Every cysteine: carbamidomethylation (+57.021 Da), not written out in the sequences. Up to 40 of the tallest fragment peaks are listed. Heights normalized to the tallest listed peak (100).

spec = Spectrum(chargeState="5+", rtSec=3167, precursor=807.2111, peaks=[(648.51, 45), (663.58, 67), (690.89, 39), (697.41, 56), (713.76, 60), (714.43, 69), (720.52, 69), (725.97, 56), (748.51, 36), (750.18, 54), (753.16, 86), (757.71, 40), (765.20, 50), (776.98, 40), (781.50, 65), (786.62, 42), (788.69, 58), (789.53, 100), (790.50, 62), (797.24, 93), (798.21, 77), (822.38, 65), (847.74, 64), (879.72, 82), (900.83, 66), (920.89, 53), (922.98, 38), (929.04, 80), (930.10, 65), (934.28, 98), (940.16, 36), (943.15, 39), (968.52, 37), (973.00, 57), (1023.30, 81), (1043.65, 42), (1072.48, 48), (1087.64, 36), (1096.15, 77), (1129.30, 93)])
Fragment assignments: 648.51: y6, 929.04: y18(2+), 1023.30: y20(2+), 1087.64: y21(2+), 781.50: b6, 1072.48: b8
Matches:
1. WLTDHQQYGHVVSHGLETSVVDLSHTETGAVLTVSTK: fairly high, 90%
Modified residues: none; Chemical formula: C177H275N49O59; Precursor error: +4.1 ppm; Share of listed intensity explained: 15%; Cleavages seen: 6 of 36; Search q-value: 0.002; Protein match: Uncharacterized protein (30M24.380, Q586P5); Protein's organism: Trypanosoma brucei; Neutral mass: 4031.019 Da

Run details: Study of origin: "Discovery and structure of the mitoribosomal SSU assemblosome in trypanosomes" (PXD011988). The specimen is from Trypanosoma brucei brucei TREU927. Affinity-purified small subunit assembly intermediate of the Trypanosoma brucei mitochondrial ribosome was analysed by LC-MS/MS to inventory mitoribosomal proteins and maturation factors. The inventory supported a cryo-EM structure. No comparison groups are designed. Conditions of this sample: strain: TREU927; material: affinity-purified mitoribosomal small subunit assembly intermediate. The peptides result from digestion with trypsin. Spectrometer: LTQ Orbitrap Elite. Low-resolution MS/MS; allow 0.5 m/z on fragment masses.